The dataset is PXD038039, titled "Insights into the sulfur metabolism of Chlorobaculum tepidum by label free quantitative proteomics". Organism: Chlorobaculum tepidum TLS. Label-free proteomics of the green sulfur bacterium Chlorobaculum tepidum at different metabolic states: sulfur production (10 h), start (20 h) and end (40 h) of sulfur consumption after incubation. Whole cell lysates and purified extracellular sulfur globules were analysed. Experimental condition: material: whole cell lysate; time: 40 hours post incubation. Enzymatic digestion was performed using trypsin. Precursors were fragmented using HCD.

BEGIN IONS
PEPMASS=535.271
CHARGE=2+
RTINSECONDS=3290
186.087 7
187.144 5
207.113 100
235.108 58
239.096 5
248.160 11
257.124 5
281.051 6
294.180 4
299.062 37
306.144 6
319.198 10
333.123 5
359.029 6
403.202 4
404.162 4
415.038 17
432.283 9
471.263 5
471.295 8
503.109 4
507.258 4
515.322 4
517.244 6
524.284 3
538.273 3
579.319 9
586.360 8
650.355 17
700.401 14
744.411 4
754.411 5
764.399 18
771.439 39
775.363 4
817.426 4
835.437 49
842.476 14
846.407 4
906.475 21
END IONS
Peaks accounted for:
- 248.160: y2
- 319.198: y3
- 432.283: y4
- 579.319: y5
- 650.355: y6
- 764.399: y7
- 835.437: y8
- 906.475: y9
- 235.108: b2
- 306.144: b3
- 515.322: y5-CH4SO
- 586.360: y6-CH4SO
- 700.401: y7-CH4SO
- 771.439: y8-CH4SO
- 817.426: y8-H2O
- 842.476: y9-CH4SO
- 207.113: a2
- 186.087: int AN
- 257.124: int AAN
- 333.123: int NAM(ox)
- 403.202: int AM(ox)LA
- 404.162: int ANAM(ox)
Call: YAANAM(ox)LATK (0.99)
Modifications: oxidation on M6 | Molecular formula: C46H76N12O15S | Theoretical neutral mass: 1068.5274 Da | Share of listed intensity explained: 76% | Bond coverage: 8 of 9 | Source protein: UDP-glucose 6-dehydrogenase (CT1177, Q8KD77) | Residues: 211-220 | Protein's organism: Chlorobaculum tepidum